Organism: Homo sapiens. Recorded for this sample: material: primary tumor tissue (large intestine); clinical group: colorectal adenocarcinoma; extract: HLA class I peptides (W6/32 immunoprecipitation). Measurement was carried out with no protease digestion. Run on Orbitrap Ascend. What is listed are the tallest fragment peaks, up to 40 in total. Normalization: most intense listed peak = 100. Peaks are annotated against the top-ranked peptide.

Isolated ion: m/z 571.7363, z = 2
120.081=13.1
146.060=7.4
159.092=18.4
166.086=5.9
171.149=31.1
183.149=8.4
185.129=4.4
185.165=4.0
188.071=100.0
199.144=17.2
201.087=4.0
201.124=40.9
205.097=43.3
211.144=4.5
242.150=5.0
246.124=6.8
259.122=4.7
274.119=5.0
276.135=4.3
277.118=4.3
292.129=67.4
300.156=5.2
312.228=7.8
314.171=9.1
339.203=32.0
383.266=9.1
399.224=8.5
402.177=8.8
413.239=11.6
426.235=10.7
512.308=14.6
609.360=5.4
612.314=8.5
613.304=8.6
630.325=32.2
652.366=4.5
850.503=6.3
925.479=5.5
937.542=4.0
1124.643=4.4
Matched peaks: y1 at 205.097 | y2 at 292.129 | y2-H2O at 274.119 | a2 at 201.124 | Imm-F at 120.081 | Imm-W at 159.092
Suggested sequence: DISDSAFDSW
Confidence: 0.60
Other contenders: none in contention
Looks chimeric with: VVIAEPLQSW (2+), giving b2 at 199.144 | b3 at 312.228 | b4 at 383.266 | b5 at 512.308 | b6 at 609.360 | y5 at 630.325 | b8 at 850.503